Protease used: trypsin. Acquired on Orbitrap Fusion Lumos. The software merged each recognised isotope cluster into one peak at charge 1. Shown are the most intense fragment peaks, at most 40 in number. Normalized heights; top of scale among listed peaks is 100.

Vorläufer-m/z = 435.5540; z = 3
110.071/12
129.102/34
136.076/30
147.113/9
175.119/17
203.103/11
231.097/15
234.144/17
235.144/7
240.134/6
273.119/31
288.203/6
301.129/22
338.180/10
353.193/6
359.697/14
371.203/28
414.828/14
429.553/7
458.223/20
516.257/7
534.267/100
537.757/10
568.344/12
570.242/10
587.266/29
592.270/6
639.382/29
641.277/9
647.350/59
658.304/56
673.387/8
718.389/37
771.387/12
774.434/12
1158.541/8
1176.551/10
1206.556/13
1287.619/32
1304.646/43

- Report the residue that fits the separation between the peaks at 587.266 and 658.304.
  Between the peaks lies a gap of 71.038, matching alanine (A), for which the residue mass is 71.037.

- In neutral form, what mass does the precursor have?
  The m/z less the proton mass (1.00728), all multiplied by 3, is 1303.640 Da.

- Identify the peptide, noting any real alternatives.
  KEEAEALYHSK
Chance of being right: 99%
Could also be: none in contention

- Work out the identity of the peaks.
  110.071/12 imm(H)
129.102/34 y1-H2O+
136.076/30 imm(Y)
147.113/9 y1+
175.119/17 n/a
203.103/11 n/a
231.097/15 n/a
234.144/17 y2+
235.144/7 n/a
240.134/6 b2-H2O+
273.119/31 n/a
288.203/6 n/a
301.129/22 YH internal
338.180/10 n/a
353.193/6 y3-H2O+
359.697/14 y6++
371.203/28 y3+
414.828/14 n/a
429.553/7 precursor-H2O+++
458.223/20 b4+
516.257/7 y4-H2O+
534.267/100 y4+
537.757/10 n/a
568.344/12 n/a
570.242/10 b5-NH3+
587.266/29 b5+
592.270/6 n/a
639.382/29 n/a
641.277/9 b6-NH3+
647.350/59 y5+
658.304/56 b6+
673.387/8 n/a
718.389/37 y6+
771.387/12 b7+
774.434/12 n/a
1158.541/8 b10+
1176.551/10 y10+
1206.556/13 n/a
1287.619/32 n/a
1304.646/43 precursor+

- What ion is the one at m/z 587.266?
  The peak at m/z 587.266 comes from b5+, that is, the first 5 residues (KEEAE), charge 1+.

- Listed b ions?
  b4, b5, b6, b7 and b10.